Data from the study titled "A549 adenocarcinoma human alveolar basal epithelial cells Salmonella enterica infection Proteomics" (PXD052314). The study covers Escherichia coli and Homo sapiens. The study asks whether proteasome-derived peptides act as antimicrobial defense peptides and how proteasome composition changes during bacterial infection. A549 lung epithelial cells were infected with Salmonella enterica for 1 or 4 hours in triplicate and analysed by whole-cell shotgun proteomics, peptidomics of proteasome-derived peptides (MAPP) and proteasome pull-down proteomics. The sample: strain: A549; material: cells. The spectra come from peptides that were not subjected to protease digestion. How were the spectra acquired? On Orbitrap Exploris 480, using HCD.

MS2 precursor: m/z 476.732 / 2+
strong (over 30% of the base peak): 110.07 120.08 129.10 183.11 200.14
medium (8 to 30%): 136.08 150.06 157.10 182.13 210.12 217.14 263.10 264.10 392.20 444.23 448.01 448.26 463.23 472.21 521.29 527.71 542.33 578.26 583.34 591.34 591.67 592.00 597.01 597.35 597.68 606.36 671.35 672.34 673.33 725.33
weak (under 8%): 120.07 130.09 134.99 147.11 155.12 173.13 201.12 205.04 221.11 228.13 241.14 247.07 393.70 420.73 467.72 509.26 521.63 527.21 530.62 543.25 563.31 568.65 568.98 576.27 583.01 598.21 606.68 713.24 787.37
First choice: QVFDAKNM (near certain)
Formula: C41H65N11O13S
Calculated mass: 951.4484 Da
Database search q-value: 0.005
Taxon: Homo sapiens
Precursor neutral mass: 951.449 Da
Labelled peaks: 120.08 immonium F; 150.06 y1; 200.14 a2; 210.12 b2-H2O; 228.13 b2; 247.07 y2-NH3; 264.10 y2; 392.20 y3; 393.70 b7-NH3²⁺; 463.23 y4; 467.72 parent-H2O²⁺; 472.21 b4-H2O; 543.25 b5-H2O; 578.26 y5; 671.35 b6-H2O; 672.34 b6-NH3; 725.33 y6